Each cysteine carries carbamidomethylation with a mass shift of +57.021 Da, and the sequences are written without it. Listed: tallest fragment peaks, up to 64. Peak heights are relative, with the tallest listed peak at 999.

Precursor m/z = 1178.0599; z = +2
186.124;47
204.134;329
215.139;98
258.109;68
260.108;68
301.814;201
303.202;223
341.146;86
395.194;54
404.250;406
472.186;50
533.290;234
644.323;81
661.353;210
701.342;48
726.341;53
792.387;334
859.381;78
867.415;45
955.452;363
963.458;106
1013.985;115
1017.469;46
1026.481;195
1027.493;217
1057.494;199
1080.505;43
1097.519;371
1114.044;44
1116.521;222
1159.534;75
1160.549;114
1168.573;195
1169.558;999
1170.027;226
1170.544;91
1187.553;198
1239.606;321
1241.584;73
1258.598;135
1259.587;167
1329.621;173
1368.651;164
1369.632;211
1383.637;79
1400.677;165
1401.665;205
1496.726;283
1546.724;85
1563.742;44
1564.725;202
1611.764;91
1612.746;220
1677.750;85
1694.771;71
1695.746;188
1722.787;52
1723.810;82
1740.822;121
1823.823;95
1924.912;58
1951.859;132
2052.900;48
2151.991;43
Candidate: EISTGQQDKEAAAAYMQETVGK
Probability: 99%
Other candidates: none close
Elemental formula: C98H159N27O38S
Intensity explained: 71%
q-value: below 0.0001
Protein: xanthine dehydrogenase (SMACR_04084, A0A8S8ZLZ7)
Residues: 577-598
Organism: Sordaria macrospora
Precursor neutral mass: 2354.105 Da
Order taken from the database: E1-T4, G5-Q7, G21-K22
Marked peaks:
186.124 y2-H2O
204.134 y2
215.139 a2
258.109 int QE
260.108 int MQ
303.202 y3
404.250 y4
533.290 y5
644.323 y6-NH3
661.353 y6
726.341 b7-H2O
792.387 y7
859.381 b8
955.452 y8
1026.481 y9
1027.493 y9 13C
1080.505 y10-NH3
1097.519 y10
1116.521 b10
1168.573 y11
1169.558 p-NH3(2+)
1170.544 b11-NH3
1187.553 b11
1239.606 y12
1241.584 b12-NH3
1258.598 b12
1329.621 b13
1368.651 y13
1383.637 b14-NH3
1400.677 b14
1496.726 y14
1546.724 b15-NH3
1563.742 b15
1611.764 y15
1677.750 b16-NH3
1694.771 b16
1722.787 y16-NH3
1924.912 y18
1951.859 b18
2052.900 b19
2151.991 b20

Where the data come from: This sample is of Sordaria macrospora origin. Sample details: strain: R19027 (wild type); genotype: wild type; genome: PRJNA391581; material: mycelium; time: 7 days; medium: BMM liquid medium; method: trypsin digestion, pH 8. The peptides result from digestion with trypsin.